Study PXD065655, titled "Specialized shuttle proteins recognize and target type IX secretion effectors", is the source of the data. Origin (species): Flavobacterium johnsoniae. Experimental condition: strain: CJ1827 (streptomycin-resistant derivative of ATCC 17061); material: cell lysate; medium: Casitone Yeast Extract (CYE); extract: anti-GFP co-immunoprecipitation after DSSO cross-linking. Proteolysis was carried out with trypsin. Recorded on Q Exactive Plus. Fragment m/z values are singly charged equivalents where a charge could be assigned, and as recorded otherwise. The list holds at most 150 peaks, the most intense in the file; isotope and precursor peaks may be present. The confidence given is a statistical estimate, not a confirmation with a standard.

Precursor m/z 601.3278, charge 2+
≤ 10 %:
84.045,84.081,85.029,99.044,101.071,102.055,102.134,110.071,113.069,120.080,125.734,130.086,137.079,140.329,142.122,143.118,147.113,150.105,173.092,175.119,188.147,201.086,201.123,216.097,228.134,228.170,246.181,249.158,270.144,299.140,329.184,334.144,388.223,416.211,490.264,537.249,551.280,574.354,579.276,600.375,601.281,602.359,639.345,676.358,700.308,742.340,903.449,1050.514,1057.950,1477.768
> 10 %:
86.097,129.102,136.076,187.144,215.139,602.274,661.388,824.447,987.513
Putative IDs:
1. TIYYSTNIVK [confident]
Modifications: none
Precursor error: +1.7 ppm
Intensity explained: 68%
Cleavages seen: 6 of 9
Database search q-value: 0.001
Matched peaks: {"147.113": "y1", "246.181": "y2", "574.354": "y5", "661.388": "y6", "824.447": "y7", "987.513": "y8", "215.139": "b2", "129.102": "y1-H2O", "130.086": "y1-NH3", "228.170": "y2-H2O", "187.144": "a2", "216.097": "internal-TN", "228.134": "internal-NI", "329.184": "internal-TNI", "416.211": "internal-STNI", "84.081": "Imm-K-NH3", "86.097": "Imm-L/I", "136.076": "Imm-Y", "137.079": "Imm-Y iso1", "188.147": "a2 iso1"}